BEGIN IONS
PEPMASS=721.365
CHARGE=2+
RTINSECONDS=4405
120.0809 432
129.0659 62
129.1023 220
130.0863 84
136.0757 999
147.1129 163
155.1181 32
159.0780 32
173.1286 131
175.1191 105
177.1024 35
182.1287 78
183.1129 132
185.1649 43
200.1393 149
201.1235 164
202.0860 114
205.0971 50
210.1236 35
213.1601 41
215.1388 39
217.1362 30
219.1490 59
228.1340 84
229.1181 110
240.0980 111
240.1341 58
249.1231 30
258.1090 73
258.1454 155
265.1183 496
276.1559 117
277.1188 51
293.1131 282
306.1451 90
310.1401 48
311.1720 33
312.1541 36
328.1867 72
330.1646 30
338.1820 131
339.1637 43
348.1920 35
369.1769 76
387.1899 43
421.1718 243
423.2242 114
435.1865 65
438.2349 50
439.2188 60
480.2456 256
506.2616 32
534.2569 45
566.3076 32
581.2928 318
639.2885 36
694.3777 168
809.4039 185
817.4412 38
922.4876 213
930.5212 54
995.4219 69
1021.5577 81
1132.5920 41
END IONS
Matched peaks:
- 147.1129: y1 +K
- 276.1559: y2 +E
- 423.2242: y3 +F
- 480.2456: y4 +G
- 581.2928: y5 +T
- 694.3777: y6 +I
- 809.4039: y7 +D
- 922.4876: y8 +L
- 1021.5577: y9 +V
- 293.1131: b2 +YE
- 421.1718: b3 +Q
- 129.1023: y1-H2O
- 130.0863: y1-NH3
- 258.1454: y2-H2O
- 1132.5920: y10-NH3
- 566.3076: y10-H2O++
- 265.1183: a2
- 159.0780: internal-TG
- 177.1024: internal-GF-CO
- 185.1649: internal-VL-CO
- 200.1393: internal-QV-CO
- 201.1235: internal-LD-CO
- 205.0971: internal-GF
- 213.1601: internal-VL
- 215.1388: internal-IT
- 228.1340: internal-QV
- 229.1181: internal-LD
- 240.0980: internal-EQ-H2O
- 249.1231: internal-FE-CO
- 258.1090: internal-EQ
- 277.1188: internal-FE
- 306.1451: internal-TGF
- 312.1541: internal-DIT-H2O
- 328.1867: internal-VLD
- 330.1646: internal-DIT
- 387.1899: internal-DITG
- 435.1865: internal-TGFE
- 120.0809: F immonium
- 136.0757: Y immonium
What it could be:
1. YEQVLDITGFEK (confidence 99%)
Share of listed intensity explained: 79%; Backbone bonds with an ion: 10 of 11; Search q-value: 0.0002; Observed mass: 1440.715 Da

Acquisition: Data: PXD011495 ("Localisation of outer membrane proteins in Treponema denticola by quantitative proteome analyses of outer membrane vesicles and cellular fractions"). The biological material was derived from Treponema denticola ATCC 35405. Conditions of this sample: strain: ATCC 35405. The peptides come from proteins digested with trypsin. The instrument was Q Exactive.